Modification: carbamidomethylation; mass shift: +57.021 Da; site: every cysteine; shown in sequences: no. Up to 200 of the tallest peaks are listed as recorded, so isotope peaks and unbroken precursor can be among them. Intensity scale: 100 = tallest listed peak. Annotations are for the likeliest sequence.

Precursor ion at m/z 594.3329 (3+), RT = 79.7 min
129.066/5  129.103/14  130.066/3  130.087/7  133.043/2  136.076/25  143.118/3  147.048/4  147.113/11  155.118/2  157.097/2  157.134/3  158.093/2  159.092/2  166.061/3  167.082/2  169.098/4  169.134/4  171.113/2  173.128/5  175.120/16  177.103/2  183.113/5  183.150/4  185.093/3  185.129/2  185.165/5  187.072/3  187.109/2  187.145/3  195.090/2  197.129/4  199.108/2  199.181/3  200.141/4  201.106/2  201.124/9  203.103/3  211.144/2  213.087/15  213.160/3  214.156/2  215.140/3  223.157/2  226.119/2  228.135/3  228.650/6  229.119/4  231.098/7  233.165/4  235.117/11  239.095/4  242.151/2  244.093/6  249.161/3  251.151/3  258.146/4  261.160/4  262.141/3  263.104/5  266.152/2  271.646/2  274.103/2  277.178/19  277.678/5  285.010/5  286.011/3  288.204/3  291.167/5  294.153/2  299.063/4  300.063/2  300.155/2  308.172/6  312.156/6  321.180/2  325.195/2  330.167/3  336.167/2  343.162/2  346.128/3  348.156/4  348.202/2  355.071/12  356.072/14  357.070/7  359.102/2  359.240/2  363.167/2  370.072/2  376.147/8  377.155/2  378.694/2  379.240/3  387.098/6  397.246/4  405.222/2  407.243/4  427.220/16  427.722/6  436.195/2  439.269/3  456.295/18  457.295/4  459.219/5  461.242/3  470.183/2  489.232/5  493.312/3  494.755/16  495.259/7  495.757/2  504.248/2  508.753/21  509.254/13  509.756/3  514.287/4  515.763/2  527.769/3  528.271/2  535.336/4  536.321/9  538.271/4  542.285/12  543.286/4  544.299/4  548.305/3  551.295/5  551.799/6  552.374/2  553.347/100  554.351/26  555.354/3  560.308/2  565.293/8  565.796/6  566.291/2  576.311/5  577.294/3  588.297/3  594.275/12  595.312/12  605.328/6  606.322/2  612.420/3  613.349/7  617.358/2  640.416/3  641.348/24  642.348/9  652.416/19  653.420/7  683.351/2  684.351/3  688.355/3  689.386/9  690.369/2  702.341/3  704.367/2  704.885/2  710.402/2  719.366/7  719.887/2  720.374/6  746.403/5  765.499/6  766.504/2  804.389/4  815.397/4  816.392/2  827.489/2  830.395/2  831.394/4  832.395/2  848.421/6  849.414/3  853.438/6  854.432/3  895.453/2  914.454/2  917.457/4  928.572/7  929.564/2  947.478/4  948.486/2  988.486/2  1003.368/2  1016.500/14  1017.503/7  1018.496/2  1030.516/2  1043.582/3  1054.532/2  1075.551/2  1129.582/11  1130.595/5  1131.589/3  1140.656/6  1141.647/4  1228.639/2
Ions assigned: 175.12 is y1 +R | 288.20 is y2 +L | 359.24 is y3 +A | 456.30 is y4 +P | 228.65 is y4²⁺ | 553.35 is y5 +P | 277.18 is y5²⁺ | 652.42 is y6 +V | 765.50 is y7 +L | 928.57 is y8 +Y | 1043.58 is y9 +D | 1140.66 is y10 +P | 235.12 is b2 +PH | 348.20 is b3 +L | 405.22 is b4 +G | 542.29 is b5 +H | 271.65 is b5²⁺ | 641.35 is b6 +V | 321.18 is b6²⁺ | 853.44 is b8 +PD | 427.22 is b8²⁺ | 1016.50 is b9 +Y | 508.75 is b9²⁺ | 1129.58 is b10 +L | 565.29 is b10²⁺ | 1228.64 is b11 +V | 158.09 is y1-NH3 | 439.27 is y4-NH3 | 536.32 is y5-NH3 | 514.29 is a5 | 143.12 is internal-LG-CO | 157.13 is internal-AL-CO | 169.10 is internal-PA | 169.13 is internal-VP-CO | 171.11 is internal-LG | 185.09 is internal-PD-CO | 185.13 is internal-AL | 185.17 is internal-LV-CO | 195.09 is internal-GH | 197.13 is internal-VP | 213.09 is internal-PD | 213.16 is internal-LV | 223.16 is internal-HL-CO | 251.15 is internal-HL | 266.15 is internal-PPA | 308.17 is internal-HLG | 312.16 is internal-VPD | 407.24 is internal-LGHV | 136.08 is immonium Y | 277.68 is y5²⁺ 13C | 427.72 is b8²⁺ 13C | 457.30 is y4 13C | 509.25 is b9²⁺ 13C | 509.76 is b9²⁺ 13C2 | 543.29 is b5 13C | 554.35 is y5 13C | 555.35 is y5 13C2 | 565.80 is b10²⁺ 13C | 642.35 is b6 13C | 653.42 is y6 13C | 766.50 is y7 13C | 1017.50 is b9 13C
Proposed peptide: PHLGHVPDYLVPPALR (confidence 99%)
Intensity explained: 51%
Backbone bonds with an ion: 14 of 15
Taxon: Homo sapiens
Measured neutral mass: 1779.977 Da
Residues the ladder does not order: P1-H2

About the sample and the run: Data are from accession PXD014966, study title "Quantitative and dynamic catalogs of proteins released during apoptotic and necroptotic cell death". Sample organism: Homo sapiens. Experimental condition: time: 7 h; method: label-free. Proteins were digested with trypsin. The method of fragmentation was HCD.